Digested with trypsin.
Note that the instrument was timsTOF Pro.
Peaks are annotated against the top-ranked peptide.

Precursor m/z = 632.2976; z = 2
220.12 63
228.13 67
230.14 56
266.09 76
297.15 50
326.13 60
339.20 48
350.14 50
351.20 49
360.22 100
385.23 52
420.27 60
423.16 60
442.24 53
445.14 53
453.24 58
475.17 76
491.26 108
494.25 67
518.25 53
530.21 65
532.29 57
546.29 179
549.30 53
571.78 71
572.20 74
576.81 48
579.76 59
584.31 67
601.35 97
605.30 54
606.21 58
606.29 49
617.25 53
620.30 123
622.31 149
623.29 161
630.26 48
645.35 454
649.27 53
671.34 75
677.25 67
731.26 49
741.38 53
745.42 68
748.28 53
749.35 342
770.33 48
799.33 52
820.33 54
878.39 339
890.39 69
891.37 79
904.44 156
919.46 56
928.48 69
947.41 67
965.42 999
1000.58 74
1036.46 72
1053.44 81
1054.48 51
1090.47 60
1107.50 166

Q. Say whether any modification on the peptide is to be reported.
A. Nope.

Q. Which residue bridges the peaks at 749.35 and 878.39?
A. Measured gap 129.04 versus residue mass 129.04: a match to glutamate (E).

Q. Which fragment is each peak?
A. y9 (965.42) | y7 (749.35) | y8 (878.39) | y11 (1107.50) | precursor-H2O^2+ (623.29) | y6 (620.30) | y5 (491.26) | y4 (360.22) | SEEE internal (475.17) | y10 (1036.46) | b3 (228.13) | y9-H2O (947.41) | y11-NH3 (1090.47)

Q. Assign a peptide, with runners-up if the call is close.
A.
1. GVAASEEEMAAAK	99%

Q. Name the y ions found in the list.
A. y4, y5, y6, y7, y8, y9, y10 and y11.